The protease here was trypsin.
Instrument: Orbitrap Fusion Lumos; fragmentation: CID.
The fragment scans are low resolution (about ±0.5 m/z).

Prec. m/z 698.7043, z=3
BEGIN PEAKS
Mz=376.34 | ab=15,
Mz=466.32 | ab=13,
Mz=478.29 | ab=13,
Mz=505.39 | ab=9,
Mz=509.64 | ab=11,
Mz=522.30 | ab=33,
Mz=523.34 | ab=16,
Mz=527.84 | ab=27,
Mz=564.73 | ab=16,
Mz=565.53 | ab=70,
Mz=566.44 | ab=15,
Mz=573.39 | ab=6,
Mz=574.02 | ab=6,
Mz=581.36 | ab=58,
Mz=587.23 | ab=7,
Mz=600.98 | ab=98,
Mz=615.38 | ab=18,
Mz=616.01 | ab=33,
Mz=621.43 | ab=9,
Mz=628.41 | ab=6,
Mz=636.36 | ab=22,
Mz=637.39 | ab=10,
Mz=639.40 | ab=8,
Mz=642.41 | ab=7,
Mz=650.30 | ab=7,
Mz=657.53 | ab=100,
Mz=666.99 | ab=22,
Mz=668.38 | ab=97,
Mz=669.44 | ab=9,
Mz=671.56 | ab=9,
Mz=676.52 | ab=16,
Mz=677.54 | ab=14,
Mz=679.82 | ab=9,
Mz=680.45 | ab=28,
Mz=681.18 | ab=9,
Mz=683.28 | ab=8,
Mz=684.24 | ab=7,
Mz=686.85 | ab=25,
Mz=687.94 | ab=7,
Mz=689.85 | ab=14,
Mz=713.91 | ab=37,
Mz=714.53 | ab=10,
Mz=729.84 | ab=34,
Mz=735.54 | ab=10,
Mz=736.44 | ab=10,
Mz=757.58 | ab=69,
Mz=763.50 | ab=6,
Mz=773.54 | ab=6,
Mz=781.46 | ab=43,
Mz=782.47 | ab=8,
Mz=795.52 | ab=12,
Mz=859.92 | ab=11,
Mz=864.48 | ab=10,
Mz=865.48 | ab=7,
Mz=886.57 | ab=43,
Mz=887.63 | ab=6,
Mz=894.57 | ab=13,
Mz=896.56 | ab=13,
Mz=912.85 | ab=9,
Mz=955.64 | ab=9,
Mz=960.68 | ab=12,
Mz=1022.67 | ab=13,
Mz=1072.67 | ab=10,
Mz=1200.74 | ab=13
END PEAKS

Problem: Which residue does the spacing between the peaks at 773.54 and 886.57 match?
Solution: The residue matching the gap of 113.03 is leucine or isoleucine (L/I), residue mass 113.08.

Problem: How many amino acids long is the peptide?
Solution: 17 residues in total.

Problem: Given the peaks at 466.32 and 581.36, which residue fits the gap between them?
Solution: The residue matching the gap of 115.04 is aspartate (D), residue mass 115.03.

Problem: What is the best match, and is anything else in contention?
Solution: {"(+229.16)-EEVEGISVGAILSDYQR": "firm, 99%"}

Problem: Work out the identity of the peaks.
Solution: [(466.32, "y3"), (527.84, "b8-H2O^2"), (565.53, "b9^2"), (581.36, "y4"), (587.23, "b3"), (600.98, "b10^2"), (650.30, "y5-H2O"), (657.53, "b11^2"), (668.38, "y5"), (669.44, "y5 isotope"), (689.85, "y13^2"), (713.91, "b12^2"), (757.58, "b13^2"), (763.50, "y6-H2O"), (773.54, "b5"), (781.46, "y6"), (782.47, "y6 isotope"), (886.57, "b6"), (894.57, "y7"), (896.56, "b15^2"), (955.64, "b7-H2O"), (960.68, "b16^2"), (1022.67, "y9"), (1072.67, "b8"), (1200.74, "b10")]

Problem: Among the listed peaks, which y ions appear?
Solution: y3, y4, y5, y6, y7, y9 and y13.

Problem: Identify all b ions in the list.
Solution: b3, b5, b6, b8, b9, b10, b11, b12, b13, b15 and b16.

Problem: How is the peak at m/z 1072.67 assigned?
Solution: What appears at m/z 1072.67 is b8, namely the first 8 residues (EEVEGISV), charge 1+.